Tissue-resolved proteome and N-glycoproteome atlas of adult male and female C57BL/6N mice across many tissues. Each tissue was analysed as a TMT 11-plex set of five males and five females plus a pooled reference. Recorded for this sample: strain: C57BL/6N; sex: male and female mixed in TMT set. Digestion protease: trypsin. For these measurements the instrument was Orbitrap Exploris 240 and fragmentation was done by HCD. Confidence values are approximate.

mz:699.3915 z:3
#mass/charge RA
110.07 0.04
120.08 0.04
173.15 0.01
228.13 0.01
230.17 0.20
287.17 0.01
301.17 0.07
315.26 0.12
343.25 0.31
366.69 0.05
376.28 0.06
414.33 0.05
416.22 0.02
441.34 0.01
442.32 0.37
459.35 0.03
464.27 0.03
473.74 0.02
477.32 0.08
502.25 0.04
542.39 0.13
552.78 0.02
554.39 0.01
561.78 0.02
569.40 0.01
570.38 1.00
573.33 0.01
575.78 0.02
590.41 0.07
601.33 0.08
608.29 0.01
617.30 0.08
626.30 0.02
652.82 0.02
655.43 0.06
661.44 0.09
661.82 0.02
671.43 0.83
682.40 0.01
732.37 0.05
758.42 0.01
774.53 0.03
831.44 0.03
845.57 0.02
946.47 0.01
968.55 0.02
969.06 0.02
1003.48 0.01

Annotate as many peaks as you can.
y1 +K[TMT6plex] 376.28, y2 +T 477.32, y3 +L 590.41, y4 +A 661.44, y5 +L 774.53, y6 +A 845.57, b2 +[TMT6plex]-YA 464.27, b3 +H 601.33, b3++ 301.17, b4 +M 732.37, b4++ 366.69, b5 +V 831.44, b5++ 416.22, b6 +N[Deamidated] 946.47, b6++ 473.74, b7 +G 1003.48, b7++ 502.25, b8++ +F 575.78, b9++ +T 626.30, b10++ +A 661.82, b9-H2O++ 617.30, b10-H2O++ 652.82, a3 573.33, immonium H 110.07, immonium F 120.08, whole tag 230.17

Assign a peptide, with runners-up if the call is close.
[TMT6plex]-YAHMVN[Deamidated]GFTALALTK[TMT6plex] (prob. 0.99)